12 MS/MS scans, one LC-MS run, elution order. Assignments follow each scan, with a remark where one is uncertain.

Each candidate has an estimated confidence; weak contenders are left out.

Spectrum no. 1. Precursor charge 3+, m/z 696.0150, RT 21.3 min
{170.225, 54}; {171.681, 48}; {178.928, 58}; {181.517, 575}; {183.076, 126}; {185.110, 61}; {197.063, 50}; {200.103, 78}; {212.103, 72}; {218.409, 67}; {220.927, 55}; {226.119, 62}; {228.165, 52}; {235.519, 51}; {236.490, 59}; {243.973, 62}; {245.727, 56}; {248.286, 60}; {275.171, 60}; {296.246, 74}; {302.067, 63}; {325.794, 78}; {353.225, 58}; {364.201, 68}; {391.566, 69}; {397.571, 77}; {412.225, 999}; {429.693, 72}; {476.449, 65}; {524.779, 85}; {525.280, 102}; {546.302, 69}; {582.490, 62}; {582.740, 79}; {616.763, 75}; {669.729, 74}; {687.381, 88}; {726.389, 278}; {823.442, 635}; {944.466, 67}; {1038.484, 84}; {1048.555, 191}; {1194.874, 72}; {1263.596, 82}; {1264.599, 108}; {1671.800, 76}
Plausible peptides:
1. AQPAAEATSPNPGAPPAAQPSR: toss-up, 60%
2. none of these: toss-up, 40%
Identified fragments: b2-NH3 = 183.076 | b2 = 200.103 | internal PN = 212.103 | internal QP = 226.119 | y8++ = 412.225 | y11++ = 524.779 | y11++ 13C = 525.280 | y7 = 726.389 | y8 = 823.442 | b11 = 1038.484 | y11 = 1048.555 | b14 = 1263.596 | b14 13C = 1264.599

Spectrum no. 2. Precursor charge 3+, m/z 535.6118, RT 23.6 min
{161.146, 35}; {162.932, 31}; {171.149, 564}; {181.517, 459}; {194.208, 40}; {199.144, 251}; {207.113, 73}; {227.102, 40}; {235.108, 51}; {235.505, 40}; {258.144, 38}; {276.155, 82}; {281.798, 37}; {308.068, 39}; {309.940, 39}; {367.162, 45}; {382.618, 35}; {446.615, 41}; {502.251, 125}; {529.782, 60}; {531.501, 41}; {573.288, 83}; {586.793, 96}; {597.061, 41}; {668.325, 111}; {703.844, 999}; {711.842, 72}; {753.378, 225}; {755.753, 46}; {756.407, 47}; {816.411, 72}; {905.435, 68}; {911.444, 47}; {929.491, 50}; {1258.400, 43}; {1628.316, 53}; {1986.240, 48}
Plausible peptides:
1. VVAYDQIDKAPEEK: near certain, 99%
Identified fragments: a2 = 171.149 | b2 = 199.144 | internal AY-CO = 207.113 | internal PE = 227.102 | internal AY = 235.108 | y2-H2O = 258.144 | y2 = 276.155 | y4 = 502.251 | y5 = 573.288 | y10++ = 586.793 | y11++ = 668.325 | y12++ = 703.844 | y13++ = 753.378 | y7 = 816.411 | y8 = 929.491

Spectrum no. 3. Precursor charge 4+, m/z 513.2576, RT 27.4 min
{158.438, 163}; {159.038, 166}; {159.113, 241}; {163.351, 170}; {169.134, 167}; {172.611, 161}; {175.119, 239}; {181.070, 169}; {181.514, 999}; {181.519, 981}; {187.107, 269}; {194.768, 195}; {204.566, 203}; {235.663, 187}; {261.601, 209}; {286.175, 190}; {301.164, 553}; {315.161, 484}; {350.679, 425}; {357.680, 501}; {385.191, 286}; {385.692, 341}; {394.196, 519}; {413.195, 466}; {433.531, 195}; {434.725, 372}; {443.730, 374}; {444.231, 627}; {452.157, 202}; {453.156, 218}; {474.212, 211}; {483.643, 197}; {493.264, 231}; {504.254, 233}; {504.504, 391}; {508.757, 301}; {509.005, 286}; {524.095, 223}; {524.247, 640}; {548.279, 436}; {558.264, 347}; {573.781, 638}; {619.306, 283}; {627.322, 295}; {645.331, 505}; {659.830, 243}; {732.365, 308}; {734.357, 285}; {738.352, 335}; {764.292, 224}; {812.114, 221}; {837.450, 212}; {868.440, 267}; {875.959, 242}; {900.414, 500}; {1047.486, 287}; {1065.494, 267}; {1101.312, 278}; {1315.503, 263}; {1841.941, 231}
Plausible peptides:
1. SHHGPIASVVFGESPSGQTR: very likely, 90%
Identified fragments: internal SV-CO = 159.113 | y1 = 175.119 | internal SV = 187.107 | internal SVV = 286.175 | b6++ = 315.161 | b7++ = 350.679 | y7-H2O++ = 357.680 | b8-H2O++ = 385.191 | b8++ = 394.196 | b9-H2O++ = 434.725 | b9++ = 443.730 | b10++ = 493.264 | precursor-H2O++++ = 508.757 | precursor-NH3++++ = 509.005 | y10-H2O++ = 524.247 | y5 = 548.279 | y11-H2O++ = 573.781 | y6-H2O = 627.322 | y6 = 645.331 | b13++ = 659.830 | y7 = 732.365 | b9-H2O = 868.440 | y9-H2O = 900.414 | y10-H2O = 1047.486 | y10 = 1065.494

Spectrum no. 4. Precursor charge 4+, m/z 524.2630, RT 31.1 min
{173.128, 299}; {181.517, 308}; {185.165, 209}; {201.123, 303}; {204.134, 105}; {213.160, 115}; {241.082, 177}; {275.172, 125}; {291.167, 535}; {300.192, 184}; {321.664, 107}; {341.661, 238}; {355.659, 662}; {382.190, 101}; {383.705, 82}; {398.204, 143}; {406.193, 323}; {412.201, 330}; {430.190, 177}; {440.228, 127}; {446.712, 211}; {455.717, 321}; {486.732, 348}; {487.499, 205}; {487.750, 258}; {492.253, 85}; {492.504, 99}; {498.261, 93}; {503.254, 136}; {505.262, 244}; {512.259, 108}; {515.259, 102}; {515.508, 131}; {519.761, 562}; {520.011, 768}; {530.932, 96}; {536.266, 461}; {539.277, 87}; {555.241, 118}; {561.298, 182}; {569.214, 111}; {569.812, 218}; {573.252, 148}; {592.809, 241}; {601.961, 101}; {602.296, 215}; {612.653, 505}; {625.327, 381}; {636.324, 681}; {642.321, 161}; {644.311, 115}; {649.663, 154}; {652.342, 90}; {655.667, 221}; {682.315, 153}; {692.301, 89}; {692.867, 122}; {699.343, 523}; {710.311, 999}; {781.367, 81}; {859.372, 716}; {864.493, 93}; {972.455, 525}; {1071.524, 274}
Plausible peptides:
1. (ac)-SEGKEHLSIVIC(cam)GHVDSGK: near certain, 99%
Identified fragments: internal LS-CO = 173.128 | internal IV-CO = 185.165 | internal LS = 201.123 | y2 = 204.134 | internal IV = 213.160 | b2-H2O = 241.082 | y3 = 291.167 | internal SIV = 300.192 | y6++ = 321.664 | y7-NH3++ = 341.661 | b6++ = 355.659 | y4 = 406.193 | b7++ = 412.201 | y8++ = 430.190 | b8-H2O++ = 446.712 | b8++ = 455.717 | y9++ = 486.732 | b9-H2O++ = 503.254 | y5 = 505.262 | b9++ = 512.259 | precursor-H2O++++ = 519.761 | precursor-NH3++++ = 520.011 | y10++ = 536.266 | b5-H2O = 555.241 | b5 = 573.252 | y11++ = 592.809 | b16+++ = 601.961 | b16+++ 13C = 602.296 | y17+++ = 612.653 | y12++ = 636.324 | y6 = 642.321 | y18+++ = 655.667 | y7-NH3 = 682.315 | b6-H2O = 692.301 | y13++ = 692.867 | y7 = 699.343 | b6 = 710.311 | y8 = 859.372 | y9 = 972.455 | y10 = 1071.524

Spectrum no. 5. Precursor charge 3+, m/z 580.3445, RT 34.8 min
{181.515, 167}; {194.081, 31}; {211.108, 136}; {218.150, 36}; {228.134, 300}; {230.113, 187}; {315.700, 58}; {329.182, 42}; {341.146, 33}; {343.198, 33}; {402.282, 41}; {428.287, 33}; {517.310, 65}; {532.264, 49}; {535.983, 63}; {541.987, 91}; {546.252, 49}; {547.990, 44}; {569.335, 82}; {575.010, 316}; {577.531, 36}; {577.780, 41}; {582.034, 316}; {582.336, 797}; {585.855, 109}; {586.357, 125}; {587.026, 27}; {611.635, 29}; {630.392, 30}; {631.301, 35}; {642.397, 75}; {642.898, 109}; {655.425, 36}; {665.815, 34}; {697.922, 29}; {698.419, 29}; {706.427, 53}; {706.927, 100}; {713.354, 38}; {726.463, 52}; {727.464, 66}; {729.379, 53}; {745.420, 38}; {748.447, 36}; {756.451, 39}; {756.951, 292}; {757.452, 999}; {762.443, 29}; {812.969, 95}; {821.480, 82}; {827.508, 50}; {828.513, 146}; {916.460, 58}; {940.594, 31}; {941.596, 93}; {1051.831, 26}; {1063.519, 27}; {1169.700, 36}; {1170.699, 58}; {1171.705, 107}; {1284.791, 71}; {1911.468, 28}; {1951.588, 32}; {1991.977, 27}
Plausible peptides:
1. VQTQLTQLTAARPLAK: very likely, 90%
Identified fragments: b2-NH3 = 211.108 | y2 = 218.150 | b2 = 228.134 | b3 = 329.182 | y4 = 428.287 | y6 = 655.425 | y7 = 726.463 | y14++ = 756.451 | y8 = 827.508 | y9 = 940.594 | y11 = 1169.700

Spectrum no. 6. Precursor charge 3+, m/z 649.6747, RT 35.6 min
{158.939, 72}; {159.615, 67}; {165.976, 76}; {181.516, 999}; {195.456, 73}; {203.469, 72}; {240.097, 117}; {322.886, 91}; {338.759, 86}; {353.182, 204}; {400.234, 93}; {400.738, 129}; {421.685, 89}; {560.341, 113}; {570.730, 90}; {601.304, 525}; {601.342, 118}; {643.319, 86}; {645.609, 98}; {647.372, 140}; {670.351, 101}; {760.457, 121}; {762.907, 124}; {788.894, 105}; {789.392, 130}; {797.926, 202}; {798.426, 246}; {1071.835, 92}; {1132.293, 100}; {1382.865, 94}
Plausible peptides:
1. (pyro)-QQLANYDKDKLSLAQTK: very likely, 90%
Identified fragments: b2 = 240.097 | b3 = 353.182 | y5 = 560.341 | y6 = 647.372 | y7 = 760.457 | y14++ = 797.926 | y14++ 13C = 798.426

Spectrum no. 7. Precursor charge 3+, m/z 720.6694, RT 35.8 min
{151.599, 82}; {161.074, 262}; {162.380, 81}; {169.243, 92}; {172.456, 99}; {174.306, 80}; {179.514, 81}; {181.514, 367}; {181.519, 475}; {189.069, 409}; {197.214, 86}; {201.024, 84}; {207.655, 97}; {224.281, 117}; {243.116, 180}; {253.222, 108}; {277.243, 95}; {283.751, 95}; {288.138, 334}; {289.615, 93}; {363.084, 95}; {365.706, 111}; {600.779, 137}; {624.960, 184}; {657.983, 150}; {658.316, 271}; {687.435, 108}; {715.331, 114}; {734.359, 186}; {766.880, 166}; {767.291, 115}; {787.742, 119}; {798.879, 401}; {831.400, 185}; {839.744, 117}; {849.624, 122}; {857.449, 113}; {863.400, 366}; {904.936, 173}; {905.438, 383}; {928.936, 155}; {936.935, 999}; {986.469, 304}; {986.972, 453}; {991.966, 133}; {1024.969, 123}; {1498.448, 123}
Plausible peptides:
1. GMVFEEM(ox)QRPGTPM(ox)YNIK: very likely, 90%
Identified fragments: a2 = 161.074 | b2 = 189.069 | b3 = 288.138 | y15+++ = 624.960 | y16+++ = 657.983 | y16+++ 13C = 658.316 | y12++ = 734.359 | y13-CH4SO++ = 766.880 | y13++ = 798.879 | y14-CH4SO++ = 831.400 | y14++ = 863.400 | y15-CH4SO++ = 904.936 | y15++ = 936.935 | y16++ = 986.469 | y16++ 13C = 986.972

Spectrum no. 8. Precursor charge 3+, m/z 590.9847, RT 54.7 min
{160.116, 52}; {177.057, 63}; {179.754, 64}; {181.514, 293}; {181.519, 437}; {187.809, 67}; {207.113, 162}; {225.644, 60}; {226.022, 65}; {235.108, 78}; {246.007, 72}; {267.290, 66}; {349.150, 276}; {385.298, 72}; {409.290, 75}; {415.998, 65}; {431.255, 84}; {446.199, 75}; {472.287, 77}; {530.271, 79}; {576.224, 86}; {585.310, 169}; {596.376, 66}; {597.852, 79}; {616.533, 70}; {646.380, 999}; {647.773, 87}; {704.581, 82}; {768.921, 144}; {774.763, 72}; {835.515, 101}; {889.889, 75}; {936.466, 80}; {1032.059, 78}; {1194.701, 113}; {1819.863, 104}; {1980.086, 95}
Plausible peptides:
1. YANMPPYVHLLTPVR: very likely, 90%
Identified fragments: a2 = 207.113 | b2 = 235.108 | b3 = 349.150 | y4 = 472.287 | precursor-NH3+++ = 585.310 | y10++ = 597.852 | y11++ = 646.380 | y13++ = 768.921 | y7 = 835.515 | y10 = 1194.701

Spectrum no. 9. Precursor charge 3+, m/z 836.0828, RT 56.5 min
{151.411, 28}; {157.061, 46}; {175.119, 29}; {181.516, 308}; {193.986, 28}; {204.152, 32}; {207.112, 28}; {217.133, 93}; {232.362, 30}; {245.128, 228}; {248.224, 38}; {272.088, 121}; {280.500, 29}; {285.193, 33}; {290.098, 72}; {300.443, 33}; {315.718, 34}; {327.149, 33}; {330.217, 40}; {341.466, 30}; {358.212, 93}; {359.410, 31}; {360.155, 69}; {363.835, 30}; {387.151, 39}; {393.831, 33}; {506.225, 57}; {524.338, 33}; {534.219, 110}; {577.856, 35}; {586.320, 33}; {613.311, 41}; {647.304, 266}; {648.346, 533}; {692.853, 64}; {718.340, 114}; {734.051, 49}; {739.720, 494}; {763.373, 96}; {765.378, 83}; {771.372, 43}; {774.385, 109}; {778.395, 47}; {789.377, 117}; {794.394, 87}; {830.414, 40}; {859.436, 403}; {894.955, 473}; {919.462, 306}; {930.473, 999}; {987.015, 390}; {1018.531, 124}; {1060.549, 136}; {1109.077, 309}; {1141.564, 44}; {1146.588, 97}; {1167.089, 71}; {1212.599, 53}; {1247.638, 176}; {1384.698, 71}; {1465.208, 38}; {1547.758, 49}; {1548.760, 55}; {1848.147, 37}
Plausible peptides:
1. SSDPFIAAGIYHTQVGVDPAYAAR: near certain, 99%
Identified fragments: b2-H2O = 157.061 | y1 = 175.119 | internal PF-CO = 217.133 | internal PF = 245.128 | b3-H2O = 272.088 | b3 = 290.098 | internal PFI = 358.212 | internal DPF = 360.155 | b4 = 387.151 | a5 = 506.225 | b5 = 534.219 | b6 = 647.304 | y6 = 648.346 | y13++ = 692.853 | b7 = 718.340 | y21+++ = 739.720 | y7 = 763.373 | y14-H2O++ = 765.378 | b8-H2O = 771.372 | y14++ = 774.385 | b8 = 789.377 | b15++ = 794.394 | precursor-NH3+++ = 830.414 | y16++ = 859.436 | y17++ = 894.955 | y9 = 919.462 | y18++ = 930.473 | y19++ = 987.015 | y10 = 1018.531 | y20++ = 1060.549 | y21++ = 1109.077 | y11 = 1146.588 | y12 = 1247.638 | y13 = 1384.698 | y14 = 1547.758 | y14 13C = 1548.760

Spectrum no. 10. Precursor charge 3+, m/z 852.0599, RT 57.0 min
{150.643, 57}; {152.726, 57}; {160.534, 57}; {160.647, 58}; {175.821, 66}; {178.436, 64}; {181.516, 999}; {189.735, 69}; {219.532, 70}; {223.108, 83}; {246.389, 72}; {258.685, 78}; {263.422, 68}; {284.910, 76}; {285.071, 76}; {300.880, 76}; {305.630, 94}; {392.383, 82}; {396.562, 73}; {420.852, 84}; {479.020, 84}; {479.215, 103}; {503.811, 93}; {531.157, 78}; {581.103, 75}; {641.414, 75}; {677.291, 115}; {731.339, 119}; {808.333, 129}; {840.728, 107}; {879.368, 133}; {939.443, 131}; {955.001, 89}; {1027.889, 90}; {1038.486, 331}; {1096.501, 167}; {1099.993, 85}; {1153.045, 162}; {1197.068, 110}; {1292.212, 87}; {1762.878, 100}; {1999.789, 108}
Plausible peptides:
1. YSIDPTTYHFVTHLAMGPESC(cam)K: toss-up, 60%
2. none of these: toss-up, 40%
Identified fragments: a2 = 223.108 | b4 = 479.215 | y6 = 677.291 | y7 = 808.333 | y8 = 879.368 | b16++ = 939.443 | y18++ = 1038.486

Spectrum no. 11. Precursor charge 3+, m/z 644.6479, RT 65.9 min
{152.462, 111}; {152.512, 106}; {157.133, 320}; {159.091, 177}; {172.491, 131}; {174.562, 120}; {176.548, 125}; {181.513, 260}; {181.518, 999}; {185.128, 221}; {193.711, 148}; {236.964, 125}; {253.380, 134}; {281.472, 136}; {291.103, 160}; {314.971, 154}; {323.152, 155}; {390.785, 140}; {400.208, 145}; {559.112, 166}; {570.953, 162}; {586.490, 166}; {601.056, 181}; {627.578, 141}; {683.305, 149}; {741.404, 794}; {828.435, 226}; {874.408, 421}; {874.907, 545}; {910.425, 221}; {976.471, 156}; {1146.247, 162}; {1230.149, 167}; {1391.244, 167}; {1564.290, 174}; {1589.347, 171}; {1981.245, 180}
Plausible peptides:
1. LAFDADLDGWSPAAFHAK: toss-up, 60%
2. none of these: toss-up, 40%
Identified fragments: a2 = 157.133 | imm W = 159.091 | b2 = 185.128 | y7 = 741.404 | y8 = 828.435 | y16++ = 874.408 | y16++ 13C = 874.907

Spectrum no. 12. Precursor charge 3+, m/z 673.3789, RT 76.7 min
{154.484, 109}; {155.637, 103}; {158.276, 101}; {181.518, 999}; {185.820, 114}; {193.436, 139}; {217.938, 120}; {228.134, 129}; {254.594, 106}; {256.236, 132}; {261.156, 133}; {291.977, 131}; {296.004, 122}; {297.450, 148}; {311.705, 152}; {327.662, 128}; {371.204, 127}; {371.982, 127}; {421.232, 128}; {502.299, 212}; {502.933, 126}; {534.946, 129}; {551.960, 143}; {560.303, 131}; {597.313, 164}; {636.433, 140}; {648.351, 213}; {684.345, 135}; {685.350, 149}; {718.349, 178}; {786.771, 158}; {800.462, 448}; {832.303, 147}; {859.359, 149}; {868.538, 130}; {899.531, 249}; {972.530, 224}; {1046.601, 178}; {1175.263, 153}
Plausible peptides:
1. YKGWLPNLFVGQLLQNK: very likely, 90%
Identified fragments: y2 = 261.156 | y3-H2O = 371.204 | y4 = 502.299 | b9++ = 560.303 | b5 = 648.351 | y7 = 800.462 | y8 = 899.531 | b8 = 972.530 | y9 = 1046.601

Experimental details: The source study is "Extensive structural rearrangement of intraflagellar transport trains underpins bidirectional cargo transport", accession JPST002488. Organism(s): Chlamydomonas reinhardtii. Sample conditions: strain: CC-4422 (dhc1b-3, mt+); genotype: dhc1b-3 temperature-sensitive dynein-2 heavy chain mutant; material: cilia; treatment: 34 °C for 10 hours, in situ DSSO cross-linking; medium: Tris-acetate-phosphate (TAP); extract: DSSO cross-linked peptides, size exclusion chromatography fraction; fraction: SEC C4. The proteins underwent trypsin digestion. The spectra were recorded on Orbitrap Eclipse.